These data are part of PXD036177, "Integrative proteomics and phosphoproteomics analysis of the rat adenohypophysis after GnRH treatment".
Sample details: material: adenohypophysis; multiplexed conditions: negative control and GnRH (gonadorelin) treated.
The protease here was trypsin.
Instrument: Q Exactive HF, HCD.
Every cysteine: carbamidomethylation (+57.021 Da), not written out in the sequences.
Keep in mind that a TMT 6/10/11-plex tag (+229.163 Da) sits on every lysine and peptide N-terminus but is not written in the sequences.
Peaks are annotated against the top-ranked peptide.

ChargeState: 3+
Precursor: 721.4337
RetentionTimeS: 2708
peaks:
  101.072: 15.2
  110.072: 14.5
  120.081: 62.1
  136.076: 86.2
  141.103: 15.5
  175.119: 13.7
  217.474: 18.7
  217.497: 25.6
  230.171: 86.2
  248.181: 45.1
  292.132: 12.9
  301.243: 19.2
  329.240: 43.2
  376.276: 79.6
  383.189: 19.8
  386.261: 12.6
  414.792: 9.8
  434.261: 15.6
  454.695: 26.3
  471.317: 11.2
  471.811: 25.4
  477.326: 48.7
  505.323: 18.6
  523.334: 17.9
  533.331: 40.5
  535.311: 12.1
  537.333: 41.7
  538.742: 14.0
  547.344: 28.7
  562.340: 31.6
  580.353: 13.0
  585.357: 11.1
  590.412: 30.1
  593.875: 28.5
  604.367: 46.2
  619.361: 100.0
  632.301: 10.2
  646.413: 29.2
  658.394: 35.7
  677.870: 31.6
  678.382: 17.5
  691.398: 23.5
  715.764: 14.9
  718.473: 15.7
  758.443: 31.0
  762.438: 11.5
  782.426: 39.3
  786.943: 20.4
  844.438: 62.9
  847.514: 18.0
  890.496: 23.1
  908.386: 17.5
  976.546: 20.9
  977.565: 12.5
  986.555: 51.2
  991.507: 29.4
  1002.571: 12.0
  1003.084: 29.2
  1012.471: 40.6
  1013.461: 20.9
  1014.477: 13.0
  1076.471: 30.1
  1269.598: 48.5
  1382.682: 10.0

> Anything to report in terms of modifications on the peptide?
No, there is none to report.

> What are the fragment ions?
| m/z | ion |
|---|---|
| 376.276 | y1 |
| 477.326 | y2 |
| 590.412 | y3 |
| 718.473 | y4 |
| 847.514 | y5 |
| 976.546 | y6 |
| 414.792 | b3^2+ |
| 471.811 | b4^2+ |
| 537.333 | b5^2+ |
| 593.875 | b6^2+ |
| 658.394 | b7^2+ |
| 786.943 | b9^2+ |
| 585.357 | b6-NH3^2+ |
| 715.764 | p-NH3^3+ |
| 101.072 | imm(Q) |
| 230.171 | whole tag |

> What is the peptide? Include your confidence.
KLQNMLEEQLTK
Probability: 99%
Close rivals: none close
Likely interfering peptide: IQNSGDFYDLYGGEK, 3+, precursor 722.04. Ions: b2 471.317, y2 505.323, y3 562.340, y4 619.361, y5 782.426, b6 844.438, b7 991.507, b9 1269.598, b10 1382.682